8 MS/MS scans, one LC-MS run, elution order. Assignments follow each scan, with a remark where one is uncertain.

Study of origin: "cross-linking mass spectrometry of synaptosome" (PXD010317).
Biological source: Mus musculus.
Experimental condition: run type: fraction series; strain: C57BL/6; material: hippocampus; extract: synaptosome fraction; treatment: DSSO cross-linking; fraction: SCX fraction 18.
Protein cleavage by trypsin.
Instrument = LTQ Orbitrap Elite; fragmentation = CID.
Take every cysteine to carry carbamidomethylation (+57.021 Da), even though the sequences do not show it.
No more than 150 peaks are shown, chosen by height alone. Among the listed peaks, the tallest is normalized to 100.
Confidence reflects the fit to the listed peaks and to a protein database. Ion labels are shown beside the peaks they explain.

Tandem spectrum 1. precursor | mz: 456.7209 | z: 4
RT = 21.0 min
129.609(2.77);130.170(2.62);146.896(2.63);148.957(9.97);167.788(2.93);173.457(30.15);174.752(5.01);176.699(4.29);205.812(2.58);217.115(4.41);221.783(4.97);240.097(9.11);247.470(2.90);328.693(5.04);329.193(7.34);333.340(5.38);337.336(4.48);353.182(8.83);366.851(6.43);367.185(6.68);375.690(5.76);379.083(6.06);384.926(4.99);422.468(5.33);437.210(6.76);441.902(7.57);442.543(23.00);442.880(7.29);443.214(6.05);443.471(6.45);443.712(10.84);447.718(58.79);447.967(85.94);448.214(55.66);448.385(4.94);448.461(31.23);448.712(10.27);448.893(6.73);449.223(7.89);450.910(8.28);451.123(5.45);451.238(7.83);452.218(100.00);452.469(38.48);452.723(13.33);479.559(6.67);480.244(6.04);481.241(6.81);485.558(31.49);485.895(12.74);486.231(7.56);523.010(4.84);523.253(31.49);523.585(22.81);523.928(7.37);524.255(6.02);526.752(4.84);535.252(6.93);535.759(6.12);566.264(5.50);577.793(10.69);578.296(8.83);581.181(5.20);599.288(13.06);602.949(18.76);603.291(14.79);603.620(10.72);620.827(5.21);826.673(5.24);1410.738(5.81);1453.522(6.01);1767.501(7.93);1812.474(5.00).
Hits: unknown

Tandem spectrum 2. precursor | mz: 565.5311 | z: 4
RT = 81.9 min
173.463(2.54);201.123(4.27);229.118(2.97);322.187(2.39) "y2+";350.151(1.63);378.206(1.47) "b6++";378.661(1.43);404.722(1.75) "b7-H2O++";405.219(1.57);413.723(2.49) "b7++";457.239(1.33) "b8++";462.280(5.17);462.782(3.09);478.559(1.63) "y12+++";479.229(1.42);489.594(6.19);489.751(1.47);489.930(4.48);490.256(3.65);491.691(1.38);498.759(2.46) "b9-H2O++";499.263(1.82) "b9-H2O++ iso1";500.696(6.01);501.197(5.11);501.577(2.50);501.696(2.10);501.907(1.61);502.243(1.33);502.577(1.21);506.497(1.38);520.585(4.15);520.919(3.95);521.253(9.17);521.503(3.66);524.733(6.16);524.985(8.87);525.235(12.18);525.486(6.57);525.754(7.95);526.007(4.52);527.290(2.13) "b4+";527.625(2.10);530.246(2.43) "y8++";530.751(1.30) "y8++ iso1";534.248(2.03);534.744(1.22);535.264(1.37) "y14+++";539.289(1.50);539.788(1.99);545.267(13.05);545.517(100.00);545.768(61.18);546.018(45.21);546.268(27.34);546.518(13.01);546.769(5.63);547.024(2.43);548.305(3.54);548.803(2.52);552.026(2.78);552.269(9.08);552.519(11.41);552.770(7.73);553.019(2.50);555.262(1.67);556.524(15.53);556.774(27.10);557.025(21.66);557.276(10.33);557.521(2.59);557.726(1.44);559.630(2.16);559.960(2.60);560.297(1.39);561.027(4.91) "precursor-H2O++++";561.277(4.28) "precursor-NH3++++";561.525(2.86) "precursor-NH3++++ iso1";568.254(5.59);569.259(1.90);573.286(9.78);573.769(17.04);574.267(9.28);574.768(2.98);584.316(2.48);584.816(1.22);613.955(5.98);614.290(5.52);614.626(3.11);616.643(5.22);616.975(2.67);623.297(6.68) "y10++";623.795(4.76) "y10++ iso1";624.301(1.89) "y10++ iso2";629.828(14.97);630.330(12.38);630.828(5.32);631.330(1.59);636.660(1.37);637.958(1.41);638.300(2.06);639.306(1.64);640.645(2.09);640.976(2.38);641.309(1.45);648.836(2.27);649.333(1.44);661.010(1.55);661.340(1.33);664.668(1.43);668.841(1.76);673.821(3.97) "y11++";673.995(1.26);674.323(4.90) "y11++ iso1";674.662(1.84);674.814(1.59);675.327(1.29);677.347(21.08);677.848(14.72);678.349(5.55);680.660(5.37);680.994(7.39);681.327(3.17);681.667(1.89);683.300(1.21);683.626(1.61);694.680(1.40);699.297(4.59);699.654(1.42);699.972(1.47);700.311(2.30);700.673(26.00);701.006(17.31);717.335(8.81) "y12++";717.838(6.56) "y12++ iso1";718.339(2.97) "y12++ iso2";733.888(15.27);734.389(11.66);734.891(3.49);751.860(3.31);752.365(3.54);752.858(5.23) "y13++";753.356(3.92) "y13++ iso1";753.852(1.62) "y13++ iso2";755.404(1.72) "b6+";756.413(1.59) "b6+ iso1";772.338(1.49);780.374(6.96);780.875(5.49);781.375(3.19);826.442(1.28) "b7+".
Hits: {"QIREEVASTVSSSYRN(+0.98)EFR": "80%"}

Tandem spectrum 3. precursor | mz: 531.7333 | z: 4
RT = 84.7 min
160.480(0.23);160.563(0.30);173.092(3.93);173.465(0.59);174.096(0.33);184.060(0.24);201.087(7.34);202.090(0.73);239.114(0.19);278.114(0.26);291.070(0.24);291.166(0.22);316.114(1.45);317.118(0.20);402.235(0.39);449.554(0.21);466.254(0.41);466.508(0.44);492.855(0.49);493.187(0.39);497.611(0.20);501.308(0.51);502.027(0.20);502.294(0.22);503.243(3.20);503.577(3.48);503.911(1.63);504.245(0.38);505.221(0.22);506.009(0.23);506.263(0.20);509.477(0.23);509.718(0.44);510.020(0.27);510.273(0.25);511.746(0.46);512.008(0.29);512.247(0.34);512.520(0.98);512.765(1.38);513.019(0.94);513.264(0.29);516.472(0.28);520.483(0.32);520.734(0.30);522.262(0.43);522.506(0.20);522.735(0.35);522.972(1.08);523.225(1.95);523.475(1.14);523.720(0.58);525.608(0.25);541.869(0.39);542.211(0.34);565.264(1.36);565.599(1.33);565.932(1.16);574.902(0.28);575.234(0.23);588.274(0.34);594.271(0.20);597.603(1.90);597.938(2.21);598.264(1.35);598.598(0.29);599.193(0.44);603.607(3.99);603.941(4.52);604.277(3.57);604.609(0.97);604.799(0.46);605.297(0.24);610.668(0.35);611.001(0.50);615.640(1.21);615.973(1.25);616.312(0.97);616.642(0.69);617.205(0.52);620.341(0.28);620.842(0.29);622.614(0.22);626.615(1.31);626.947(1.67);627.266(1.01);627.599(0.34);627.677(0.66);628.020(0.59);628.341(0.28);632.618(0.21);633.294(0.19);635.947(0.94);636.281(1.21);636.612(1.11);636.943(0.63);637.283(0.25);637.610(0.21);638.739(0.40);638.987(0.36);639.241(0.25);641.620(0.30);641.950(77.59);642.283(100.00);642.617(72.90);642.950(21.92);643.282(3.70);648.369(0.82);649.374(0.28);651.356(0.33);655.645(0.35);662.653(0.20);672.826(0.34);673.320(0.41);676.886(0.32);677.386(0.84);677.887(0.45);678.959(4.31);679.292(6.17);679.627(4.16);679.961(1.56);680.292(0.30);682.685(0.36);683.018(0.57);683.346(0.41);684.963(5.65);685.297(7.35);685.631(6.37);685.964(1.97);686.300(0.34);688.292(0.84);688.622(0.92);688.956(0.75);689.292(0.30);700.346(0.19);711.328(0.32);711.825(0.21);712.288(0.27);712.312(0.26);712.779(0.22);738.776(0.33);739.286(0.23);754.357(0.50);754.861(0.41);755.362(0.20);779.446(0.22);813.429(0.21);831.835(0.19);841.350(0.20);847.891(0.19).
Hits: none found

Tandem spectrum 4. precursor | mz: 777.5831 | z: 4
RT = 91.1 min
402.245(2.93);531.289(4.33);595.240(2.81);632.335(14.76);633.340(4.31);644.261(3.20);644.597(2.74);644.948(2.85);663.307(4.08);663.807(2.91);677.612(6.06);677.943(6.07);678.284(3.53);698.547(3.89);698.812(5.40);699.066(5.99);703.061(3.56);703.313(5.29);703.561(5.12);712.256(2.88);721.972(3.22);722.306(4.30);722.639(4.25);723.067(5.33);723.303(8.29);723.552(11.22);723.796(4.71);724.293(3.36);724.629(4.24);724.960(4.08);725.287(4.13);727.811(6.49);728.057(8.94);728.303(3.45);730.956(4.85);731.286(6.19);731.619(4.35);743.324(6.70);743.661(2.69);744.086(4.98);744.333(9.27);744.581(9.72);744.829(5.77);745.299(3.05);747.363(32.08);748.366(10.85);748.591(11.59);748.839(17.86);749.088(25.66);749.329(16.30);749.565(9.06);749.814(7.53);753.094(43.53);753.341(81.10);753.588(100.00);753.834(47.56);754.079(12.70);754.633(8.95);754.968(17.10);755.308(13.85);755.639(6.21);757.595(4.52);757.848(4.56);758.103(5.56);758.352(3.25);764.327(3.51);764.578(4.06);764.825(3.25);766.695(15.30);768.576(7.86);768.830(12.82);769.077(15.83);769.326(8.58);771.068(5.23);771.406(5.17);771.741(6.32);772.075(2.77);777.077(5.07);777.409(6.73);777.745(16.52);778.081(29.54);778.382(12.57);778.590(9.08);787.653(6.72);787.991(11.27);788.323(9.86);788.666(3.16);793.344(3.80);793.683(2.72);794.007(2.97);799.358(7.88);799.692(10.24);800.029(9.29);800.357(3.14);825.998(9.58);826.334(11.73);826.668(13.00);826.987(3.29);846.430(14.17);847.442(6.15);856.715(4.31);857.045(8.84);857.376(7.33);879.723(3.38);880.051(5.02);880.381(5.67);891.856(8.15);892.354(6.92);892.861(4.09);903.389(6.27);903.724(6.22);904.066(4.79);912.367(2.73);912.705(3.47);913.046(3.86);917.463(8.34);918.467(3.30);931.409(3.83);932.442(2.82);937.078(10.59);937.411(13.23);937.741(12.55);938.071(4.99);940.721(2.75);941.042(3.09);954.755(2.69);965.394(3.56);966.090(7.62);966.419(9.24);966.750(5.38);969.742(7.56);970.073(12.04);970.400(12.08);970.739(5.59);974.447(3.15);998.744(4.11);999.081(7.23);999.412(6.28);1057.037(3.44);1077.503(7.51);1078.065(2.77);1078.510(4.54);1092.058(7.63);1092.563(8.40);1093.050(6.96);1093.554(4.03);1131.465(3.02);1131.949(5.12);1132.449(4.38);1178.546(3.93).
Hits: unknown

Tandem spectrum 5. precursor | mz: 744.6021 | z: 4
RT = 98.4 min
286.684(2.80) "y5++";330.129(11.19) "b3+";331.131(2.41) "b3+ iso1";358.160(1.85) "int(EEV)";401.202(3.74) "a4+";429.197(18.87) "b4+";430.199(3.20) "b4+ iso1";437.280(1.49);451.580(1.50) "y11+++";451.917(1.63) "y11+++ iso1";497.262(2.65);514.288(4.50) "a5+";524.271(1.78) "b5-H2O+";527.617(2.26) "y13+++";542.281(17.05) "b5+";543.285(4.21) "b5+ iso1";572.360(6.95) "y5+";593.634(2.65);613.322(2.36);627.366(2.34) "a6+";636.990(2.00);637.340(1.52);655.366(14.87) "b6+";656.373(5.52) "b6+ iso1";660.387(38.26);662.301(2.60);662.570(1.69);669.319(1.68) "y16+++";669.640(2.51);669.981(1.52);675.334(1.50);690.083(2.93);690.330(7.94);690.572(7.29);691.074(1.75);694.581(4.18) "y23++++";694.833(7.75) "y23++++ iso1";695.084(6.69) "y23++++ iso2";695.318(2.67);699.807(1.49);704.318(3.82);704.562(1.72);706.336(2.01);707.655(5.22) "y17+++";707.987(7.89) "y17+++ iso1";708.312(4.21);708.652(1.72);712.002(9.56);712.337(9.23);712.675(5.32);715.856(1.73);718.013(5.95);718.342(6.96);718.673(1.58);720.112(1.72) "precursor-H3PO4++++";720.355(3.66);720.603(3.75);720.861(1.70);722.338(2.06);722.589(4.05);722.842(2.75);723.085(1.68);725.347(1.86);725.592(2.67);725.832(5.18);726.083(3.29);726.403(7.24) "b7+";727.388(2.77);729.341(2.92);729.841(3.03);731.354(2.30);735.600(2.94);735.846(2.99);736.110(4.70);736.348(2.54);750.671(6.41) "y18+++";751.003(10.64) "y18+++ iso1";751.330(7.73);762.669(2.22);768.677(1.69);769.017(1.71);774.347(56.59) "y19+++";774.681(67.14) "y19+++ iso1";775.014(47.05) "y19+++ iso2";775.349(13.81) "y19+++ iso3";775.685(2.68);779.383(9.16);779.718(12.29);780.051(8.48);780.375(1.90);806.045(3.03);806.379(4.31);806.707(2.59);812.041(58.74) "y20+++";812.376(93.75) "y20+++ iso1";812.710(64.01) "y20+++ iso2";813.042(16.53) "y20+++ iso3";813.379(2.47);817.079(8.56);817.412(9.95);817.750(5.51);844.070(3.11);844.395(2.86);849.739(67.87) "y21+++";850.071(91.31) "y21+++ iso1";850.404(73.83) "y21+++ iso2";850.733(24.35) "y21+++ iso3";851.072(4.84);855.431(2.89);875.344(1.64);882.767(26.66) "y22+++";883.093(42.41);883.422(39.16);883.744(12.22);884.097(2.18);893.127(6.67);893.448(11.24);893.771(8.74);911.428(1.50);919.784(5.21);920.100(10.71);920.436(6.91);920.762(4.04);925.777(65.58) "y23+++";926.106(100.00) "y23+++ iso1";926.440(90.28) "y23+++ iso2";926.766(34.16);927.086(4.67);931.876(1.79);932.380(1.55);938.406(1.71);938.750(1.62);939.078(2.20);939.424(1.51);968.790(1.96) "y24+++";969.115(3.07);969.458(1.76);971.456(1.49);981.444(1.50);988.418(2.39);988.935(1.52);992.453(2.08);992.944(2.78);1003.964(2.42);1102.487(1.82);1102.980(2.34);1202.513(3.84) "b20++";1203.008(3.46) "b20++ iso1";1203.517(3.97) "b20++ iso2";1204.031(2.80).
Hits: {"AEEVILAEDET(+79.97)DVEQRHPFDGALRR": "85%"}
Theoretical neutral mass: 2974.3822 Da; Backbone bonds with an ion: 12 of 24

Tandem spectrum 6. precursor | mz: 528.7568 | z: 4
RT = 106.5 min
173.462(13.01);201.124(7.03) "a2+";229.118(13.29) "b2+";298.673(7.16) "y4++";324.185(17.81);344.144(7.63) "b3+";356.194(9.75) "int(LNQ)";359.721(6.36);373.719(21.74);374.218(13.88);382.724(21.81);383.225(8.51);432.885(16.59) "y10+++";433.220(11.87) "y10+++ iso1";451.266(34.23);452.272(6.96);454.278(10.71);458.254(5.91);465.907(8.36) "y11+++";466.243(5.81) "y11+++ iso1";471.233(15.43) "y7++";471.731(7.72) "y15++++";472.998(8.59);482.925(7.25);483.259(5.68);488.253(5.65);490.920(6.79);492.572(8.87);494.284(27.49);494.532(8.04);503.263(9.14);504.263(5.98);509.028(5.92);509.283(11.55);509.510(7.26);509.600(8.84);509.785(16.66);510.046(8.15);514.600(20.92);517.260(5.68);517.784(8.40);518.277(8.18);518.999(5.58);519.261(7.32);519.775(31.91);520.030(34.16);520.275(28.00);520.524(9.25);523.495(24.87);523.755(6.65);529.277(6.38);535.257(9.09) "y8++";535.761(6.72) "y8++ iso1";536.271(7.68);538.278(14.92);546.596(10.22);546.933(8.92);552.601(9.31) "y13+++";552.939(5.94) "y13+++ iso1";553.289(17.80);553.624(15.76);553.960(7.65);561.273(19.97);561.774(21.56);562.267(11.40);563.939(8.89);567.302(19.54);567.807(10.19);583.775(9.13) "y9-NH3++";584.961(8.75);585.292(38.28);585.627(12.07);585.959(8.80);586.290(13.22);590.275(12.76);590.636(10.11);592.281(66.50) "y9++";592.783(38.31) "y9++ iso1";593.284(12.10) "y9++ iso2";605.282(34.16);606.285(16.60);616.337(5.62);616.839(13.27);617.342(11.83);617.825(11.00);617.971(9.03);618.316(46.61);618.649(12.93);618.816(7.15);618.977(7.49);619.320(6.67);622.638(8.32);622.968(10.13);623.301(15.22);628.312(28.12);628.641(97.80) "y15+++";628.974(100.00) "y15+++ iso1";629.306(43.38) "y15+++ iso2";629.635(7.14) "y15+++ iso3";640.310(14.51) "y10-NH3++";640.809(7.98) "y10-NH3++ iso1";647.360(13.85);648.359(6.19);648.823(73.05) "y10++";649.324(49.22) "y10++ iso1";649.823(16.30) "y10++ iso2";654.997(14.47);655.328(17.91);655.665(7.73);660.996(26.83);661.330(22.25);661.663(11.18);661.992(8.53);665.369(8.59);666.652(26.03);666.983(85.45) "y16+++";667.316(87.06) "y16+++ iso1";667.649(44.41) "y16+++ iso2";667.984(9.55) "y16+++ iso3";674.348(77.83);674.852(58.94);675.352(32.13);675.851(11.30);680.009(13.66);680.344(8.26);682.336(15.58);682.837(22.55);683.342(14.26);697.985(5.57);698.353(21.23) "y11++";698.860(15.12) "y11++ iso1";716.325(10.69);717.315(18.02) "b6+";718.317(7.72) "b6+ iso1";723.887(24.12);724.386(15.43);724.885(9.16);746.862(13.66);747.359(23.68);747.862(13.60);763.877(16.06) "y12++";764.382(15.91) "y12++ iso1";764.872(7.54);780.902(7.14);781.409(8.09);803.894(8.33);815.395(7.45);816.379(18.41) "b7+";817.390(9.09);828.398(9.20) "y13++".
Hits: {"IDDLQ(+0.98)MVLNQTEDHRQR": "95%"}
Theoretical neutral mass: 2111.0066 Da; Backbone bonds with an ion: 11 of 16

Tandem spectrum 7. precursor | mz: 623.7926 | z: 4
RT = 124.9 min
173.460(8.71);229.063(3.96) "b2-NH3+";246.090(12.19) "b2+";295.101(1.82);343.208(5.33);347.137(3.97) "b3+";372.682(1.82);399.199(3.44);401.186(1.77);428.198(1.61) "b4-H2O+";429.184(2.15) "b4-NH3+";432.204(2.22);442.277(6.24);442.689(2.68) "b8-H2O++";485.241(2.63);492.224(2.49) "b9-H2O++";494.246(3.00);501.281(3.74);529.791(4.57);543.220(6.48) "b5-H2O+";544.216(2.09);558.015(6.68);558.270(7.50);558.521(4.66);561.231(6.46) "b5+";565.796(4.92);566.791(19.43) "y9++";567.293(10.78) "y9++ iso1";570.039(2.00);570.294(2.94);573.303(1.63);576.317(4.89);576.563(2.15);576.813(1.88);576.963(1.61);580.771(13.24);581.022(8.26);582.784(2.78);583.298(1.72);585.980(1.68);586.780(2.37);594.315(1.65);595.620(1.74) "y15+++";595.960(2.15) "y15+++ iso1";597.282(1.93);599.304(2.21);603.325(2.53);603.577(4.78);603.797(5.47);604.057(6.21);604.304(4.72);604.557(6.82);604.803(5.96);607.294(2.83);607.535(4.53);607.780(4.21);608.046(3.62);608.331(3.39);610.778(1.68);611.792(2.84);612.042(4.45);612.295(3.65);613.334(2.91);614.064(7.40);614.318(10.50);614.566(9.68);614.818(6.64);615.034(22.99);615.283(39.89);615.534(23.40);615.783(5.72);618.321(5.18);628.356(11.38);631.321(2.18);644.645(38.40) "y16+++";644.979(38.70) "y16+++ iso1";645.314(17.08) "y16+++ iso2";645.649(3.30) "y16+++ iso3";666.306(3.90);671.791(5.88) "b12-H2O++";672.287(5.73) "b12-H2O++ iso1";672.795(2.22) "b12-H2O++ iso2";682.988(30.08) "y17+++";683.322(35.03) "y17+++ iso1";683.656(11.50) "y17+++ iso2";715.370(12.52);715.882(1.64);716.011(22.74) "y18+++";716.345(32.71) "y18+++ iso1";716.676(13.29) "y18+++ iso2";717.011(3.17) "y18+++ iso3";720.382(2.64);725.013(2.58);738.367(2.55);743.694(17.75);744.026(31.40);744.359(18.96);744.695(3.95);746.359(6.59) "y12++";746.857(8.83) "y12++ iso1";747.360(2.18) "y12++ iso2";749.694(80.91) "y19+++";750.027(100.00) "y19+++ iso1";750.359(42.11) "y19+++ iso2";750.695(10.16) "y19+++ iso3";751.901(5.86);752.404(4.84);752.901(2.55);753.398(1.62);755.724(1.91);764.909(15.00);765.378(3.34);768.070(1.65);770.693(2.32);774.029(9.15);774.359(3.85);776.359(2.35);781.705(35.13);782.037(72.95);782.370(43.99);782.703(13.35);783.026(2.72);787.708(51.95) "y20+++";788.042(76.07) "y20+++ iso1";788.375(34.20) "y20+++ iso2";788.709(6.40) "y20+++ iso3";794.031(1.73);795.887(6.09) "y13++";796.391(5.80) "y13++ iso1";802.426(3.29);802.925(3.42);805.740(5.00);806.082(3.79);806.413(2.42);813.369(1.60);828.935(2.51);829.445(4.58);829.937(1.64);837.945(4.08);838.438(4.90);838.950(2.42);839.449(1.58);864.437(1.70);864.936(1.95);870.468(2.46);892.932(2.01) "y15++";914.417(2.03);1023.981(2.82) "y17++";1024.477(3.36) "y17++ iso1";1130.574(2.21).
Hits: {"MNTVDFGHVTEEWRDLQSAEK": "99%"}
Theoretical neutral mass: 2491.1438 Da; Backbone bonds with an ion: 9 of 20

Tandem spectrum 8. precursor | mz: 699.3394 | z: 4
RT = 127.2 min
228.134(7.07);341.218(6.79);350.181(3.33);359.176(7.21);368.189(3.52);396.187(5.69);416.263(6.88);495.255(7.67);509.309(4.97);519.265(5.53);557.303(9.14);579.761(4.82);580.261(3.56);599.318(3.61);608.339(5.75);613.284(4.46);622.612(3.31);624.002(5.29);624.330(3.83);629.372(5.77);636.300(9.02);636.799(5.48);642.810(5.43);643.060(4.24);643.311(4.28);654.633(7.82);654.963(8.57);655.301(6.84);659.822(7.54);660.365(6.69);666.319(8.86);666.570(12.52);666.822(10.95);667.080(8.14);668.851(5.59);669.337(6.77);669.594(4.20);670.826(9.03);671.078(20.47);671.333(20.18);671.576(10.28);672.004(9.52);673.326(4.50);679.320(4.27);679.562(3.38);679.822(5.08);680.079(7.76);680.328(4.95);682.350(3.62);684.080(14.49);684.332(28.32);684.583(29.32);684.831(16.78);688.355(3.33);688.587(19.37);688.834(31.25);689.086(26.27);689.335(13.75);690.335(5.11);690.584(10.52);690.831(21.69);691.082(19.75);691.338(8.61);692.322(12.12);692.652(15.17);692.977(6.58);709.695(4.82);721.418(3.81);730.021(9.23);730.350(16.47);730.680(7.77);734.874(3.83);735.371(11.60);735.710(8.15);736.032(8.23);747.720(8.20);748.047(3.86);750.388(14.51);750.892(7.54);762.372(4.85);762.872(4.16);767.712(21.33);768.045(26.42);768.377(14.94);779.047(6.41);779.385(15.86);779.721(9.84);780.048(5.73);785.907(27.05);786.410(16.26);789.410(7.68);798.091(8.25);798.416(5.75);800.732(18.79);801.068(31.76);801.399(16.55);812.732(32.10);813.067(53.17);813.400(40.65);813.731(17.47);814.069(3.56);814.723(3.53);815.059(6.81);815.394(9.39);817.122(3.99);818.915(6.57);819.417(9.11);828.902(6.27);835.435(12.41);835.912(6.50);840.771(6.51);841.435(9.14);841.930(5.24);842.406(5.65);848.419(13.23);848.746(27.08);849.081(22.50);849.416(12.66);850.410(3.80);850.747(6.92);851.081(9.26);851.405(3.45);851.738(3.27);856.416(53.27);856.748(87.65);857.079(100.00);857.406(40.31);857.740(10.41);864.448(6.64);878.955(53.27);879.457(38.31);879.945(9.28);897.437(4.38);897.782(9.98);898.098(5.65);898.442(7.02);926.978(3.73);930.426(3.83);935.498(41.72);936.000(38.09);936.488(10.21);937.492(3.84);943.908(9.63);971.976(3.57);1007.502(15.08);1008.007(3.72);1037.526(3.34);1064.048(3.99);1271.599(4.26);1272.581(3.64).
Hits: no reliable match